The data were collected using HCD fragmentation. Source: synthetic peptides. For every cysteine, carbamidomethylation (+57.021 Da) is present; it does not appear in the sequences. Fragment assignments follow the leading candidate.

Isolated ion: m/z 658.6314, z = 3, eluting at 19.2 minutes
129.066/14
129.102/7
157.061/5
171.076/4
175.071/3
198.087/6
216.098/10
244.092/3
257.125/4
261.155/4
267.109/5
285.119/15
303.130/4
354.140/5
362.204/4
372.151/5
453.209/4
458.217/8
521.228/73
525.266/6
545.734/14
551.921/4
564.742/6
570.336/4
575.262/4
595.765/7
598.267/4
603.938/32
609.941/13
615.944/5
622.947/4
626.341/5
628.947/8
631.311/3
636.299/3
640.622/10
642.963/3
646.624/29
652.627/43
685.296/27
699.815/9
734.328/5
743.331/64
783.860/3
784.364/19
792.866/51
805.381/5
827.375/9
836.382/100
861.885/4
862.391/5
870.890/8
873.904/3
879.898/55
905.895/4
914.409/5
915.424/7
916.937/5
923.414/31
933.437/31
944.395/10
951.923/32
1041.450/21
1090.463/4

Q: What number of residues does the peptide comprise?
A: Peptide length = 19 residues.

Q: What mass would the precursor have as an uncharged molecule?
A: 1972.872 Da, which is the difference m/z − 1.00728 multiplied by 3.

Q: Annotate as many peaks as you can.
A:
y2 +NK: 261.155
y3 +T: 362.204
y4 +Y: 525.266
y5 +C: 685.296
y6 +V: 784.364
y7 +C: 944.395
y8 +P: 1041.450
y8^2: 521.228
y9^2 +S: 564.742
y12^2 +RGG: 699.815
y13^2 +S: 743.331
y14^2 +V: 792.866
y15^2 +S: 836.382
y16^2 +S: 879.898
y17^2 +S: 923.414
y17^3: 615.944
y18^2 +G: 951.923
b2 +AG: 129.066
b3 +S: 216.098
b4 +S: 303.130
b11: 933.437
b13^2 +PC: 595.765
y1-18: 129.102
y13-18^2: 734.328
y14-18^2: 783.860
y15-18^2: 827.375
y16-18^2: 870.890
b3-18: 198.087
b4-18: 285.119
b5-18: 372.151
b11-18: 915.424
b11-18^2: 458.217
b14-18^2: 636.299
parent-18^3: 652.627
SS-18 internal: 157.061
SS internal: 175.071

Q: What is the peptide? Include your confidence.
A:
- AGSSSVSRGGSPCVCYTNK, firm